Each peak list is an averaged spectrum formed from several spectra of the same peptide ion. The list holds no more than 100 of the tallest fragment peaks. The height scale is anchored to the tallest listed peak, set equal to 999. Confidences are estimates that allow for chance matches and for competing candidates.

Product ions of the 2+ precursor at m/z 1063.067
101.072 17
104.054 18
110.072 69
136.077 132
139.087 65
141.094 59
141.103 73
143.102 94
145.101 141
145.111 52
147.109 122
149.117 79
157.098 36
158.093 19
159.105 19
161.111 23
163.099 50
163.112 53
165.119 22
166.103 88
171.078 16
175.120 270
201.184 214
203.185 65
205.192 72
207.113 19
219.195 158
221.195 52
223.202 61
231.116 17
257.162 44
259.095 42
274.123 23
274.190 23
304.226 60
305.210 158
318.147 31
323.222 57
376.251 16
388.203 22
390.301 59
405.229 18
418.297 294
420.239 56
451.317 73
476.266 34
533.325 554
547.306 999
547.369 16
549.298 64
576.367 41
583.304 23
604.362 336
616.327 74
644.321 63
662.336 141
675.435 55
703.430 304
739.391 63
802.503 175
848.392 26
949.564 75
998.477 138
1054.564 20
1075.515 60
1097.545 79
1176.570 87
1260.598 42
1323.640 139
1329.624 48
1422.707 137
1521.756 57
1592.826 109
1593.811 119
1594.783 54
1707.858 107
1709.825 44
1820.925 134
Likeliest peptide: (itraq8)-LDAVVFTGGIGEN(deam)AAMVR
Confidence: 99%
Also possible: n/a
PTMs: an iTRAQ 8-plex tag on the N-terminus and deamidation on N13 | Chemical formula: C86[13C]7H153N24[15N]O29S | Taxon: Escherichia coli | Stretches of unproven order: G8-I10, G11-E12
Explained peaks: y1 at 175.120, y2 at 274.190, y3 at 405.229, y4 at 476.266, y5 at 547.306, y6 at 662.336, y8 at 848.392, y11 at 1075.515, y12 at 1176.570, y13 at 1323.640, y14 at 1422.707, y15 at 1521.756, y16 at 1592.826, y17 at 1707.858, b1 at 418.297, b2 at 533.325, b3 at 604.362, b4 at 703.430, b5 at 802.503, b6 at 949.564, y1-NH3 at 158.093, y2-NH3 at 257.162, y3-NH3 at 388.203, a1 at 390.301, a3 at 576.367, a4 at 675.435, precursor-NH3²⁺ at 1054.564, int MV at 231.116, int AAM at 274.123, imm. M at 104.054, intact tag at 305.210, y16+i at 1593.811

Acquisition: Species sampled: Escherichia coli. Fragment ions were generated by HCD.